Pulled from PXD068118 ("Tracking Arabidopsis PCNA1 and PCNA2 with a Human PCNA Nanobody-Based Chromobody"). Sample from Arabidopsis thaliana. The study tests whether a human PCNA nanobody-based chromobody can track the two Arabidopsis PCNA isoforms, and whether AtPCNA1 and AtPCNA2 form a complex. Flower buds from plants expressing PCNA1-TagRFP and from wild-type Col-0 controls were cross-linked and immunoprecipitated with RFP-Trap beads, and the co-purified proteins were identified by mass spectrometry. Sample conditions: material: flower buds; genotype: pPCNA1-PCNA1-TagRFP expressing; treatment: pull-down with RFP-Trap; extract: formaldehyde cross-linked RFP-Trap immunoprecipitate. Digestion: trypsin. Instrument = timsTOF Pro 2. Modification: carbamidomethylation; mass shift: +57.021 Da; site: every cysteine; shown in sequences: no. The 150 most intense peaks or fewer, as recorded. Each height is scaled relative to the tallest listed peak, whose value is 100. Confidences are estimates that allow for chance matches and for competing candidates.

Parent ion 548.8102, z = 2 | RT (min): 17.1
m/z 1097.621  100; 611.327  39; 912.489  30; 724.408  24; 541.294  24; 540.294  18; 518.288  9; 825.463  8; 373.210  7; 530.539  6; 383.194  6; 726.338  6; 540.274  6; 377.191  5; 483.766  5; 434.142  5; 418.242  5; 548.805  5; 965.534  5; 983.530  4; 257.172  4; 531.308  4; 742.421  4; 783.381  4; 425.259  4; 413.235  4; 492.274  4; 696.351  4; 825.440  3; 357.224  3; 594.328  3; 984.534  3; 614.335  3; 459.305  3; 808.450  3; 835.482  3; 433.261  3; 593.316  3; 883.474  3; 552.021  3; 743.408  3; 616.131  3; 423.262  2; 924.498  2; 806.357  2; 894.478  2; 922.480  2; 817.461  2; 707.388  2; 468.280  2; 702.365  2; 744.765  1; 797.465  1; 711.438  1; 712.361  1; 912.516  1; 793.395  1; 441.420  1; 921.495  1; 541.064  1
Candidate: LASTIAN[Deamidated]HIR
ID confidence: 98%
Chemical formula: C47H81N15O15
Theoretical neutral mass: 1095.6037 Da
Error: +2.0 ppm
Cleavages seen: 7 of 9
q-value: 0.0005
From protein: Large ribosomal subunit protein uL13c (RPL13, Q9SYL9)
Protein positions: 118-127
Precursor neutral mass: 1095.606 Da
Peaks accounted for: b4 (373.210) | y7 2+ (413.235) | y3 (425.259) | b5-H2O (468.280) | y9 2+ (492.274) | y4 (540.294) | y5 (611.327) | y6-NH3 (707.388) | y6 (724.408) | y7-NH3 (808.450) | y7 (825.463) | y8-H2O (894.478) | y8 (912.489) | y9-H2O (965.534) | y9 (983.530) | y9 isotope (984.534)